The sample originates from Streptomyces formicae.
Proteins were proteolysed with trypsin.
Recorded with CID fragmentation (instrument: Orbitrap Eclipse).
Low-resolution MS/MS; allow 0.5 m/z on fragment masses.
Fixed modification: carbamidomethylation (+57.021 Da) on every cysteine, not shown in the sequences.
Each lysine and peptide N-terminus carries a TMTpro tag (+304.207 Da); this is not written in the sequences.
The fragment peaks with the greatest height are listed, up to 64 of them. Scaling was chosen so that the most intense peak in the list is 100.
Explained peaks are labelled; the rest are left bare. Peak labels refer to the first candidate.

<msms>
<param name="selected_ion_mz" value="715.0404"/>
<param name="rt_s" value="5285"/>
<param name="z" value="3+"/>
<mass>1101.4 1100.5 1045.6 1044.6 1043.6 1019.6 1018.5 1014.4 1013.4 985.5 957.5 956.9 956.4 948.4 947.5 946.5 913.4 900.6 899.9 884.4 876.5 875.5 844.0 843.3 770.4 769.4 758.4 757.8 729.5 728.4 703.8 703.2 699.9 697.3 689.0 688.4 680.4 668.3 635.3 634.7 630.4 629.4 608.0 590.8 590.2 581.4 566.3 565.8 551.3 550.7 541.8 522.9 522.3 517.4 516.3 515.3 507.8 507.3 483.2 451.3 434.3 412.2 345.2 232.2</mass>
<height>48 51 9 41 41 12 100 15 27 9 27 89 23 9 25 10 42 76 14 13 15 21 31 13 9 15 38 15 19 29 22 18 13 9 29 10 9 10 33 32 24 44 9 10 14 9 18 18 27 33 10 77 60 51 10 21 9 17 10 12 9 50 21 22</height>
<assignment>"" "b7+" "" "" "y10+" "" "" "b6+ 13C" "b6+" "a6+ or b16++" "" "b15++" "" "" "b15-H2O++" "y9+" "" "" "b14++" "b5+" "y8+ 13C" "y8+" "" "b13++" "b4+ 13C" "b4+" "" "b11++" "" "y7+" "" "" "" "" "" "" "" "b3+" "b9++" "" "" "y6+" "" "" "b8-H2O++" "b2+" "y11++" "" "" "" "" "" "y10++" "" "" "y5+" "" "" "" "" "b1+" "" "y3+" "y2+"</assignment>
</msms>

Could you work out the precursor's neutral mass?
2142.099 Da, obtained as 3 × (m/z − 1.00728).

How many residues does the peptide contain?
It contains 17 residues.

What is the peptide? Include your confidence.
1. EFSTDESPAFVNGLLGR | 99%